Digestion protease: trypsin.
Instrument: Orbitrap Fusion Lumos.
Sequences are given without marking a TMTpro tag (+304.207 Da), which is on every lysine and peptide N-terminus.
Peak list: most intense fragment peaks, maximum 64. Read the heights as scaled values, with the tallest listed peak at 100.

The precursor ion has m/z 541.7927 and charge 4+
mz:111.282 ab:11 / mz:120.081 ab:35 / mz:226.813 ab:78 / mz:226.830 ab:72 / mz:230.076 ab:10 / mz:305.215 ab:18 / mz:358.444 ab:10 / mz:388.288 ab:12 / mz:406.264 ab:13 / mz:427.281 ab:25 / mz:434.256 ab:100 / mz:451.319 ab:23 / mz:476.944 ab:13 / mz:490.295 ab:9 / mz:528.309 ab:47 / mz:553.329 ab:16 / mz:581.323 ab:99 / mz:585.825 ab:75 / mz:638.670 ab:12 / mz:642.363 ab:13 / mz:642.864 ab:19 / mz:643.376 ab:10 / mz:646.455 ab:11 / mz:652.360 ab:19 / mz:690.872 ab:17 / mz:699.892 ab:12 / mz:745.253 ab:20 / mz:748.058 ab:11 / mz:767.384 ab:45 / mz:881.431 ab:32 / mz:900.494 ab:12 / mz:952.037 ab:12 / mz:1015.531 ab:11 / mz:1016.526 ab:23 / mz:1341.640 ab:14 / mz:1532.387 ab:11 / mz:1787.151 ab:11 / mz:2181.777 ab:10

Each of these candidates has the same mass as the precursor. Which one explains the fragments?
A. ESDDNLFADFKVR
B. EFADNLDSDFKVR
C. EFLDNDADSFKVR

Selected: B, EFADNLDSDFKVR.

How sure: 0.99
Fragment matches: 434.256 is b(1) | 581.323 is b(2) | 585.825 is y(7)^2+ | 528.309 is y(6)^2+ | 767.384 is b(4) | 120.081 is Imm-F | 881.431 is b(5) | 427.281 is y(4)^2+ | 642.864 is y(8)^2+ isotope | 652.360 is b(3) | 305.215 is whole tag | 690.872 is y(9)-17^2+ | 553.329 is a(2) | 642.363 is y(8)^2+ | 406.264 is a(1) | 230.076 is int. DN